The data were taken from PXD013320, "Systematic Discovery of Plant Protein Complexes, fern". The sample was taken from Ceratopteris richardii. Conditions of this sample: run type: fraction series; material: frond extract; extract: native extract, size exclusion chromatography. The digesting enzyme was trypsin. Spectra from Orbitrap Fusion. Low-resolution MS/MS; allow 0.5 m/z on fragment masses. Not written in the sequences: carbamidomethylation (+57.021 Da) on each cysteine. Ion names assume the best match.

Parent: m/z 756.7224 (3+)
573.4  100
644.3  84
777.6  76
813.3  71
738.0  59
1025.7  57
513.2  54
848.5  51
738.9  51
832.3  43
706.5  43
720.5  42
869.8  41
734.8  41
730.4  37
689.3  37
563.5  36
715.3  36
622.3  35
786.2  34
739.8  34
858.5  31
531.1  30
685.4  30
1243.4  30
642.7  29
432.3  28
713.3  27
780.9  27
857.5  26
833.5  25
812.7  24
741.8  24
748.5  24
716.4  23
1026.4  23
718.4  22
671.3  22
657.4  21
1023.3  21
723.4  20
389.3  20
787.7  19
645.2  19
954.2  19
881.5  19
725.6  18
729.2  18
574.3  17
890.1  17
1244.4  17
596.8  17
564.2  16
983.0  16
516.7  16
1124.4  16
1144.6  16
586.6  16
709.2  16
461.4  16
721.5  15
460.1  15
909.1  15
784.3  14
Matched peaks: 389.3 b4, 460.1 b5, 531.1 b6, 573.4 y5, 574.3 y5 iso1, 622.3 b14++, 644.3 y6, 645.2 y6 iso1, 671.3 b15++, 706.5 b16++, 715.3 y7, 741.8 b17++, 777.6 b18++, 786.2 y8, 813.3 b19++, 848.5 b20++, 857.5 y9, 869.8 y19++, 1025.7 y23++ or y11
Shortlist:
1. FAVAAAPVAASSEAPAAAAAPAEEK - 90%
Formula: C100H158N26O34 | Theoretical neutral mass: 2267.1434 Da | Precursor error: +0.9 ppm | Matched intensity: 41% | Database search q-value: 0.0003 | Protein: 60S acidic ribosomal protein P0 (KP509_18G048600, A0A8T2ST71) | Protein positions: 278-302 | Stretches of unproven order: F1-A4, P7-A14, P21-K25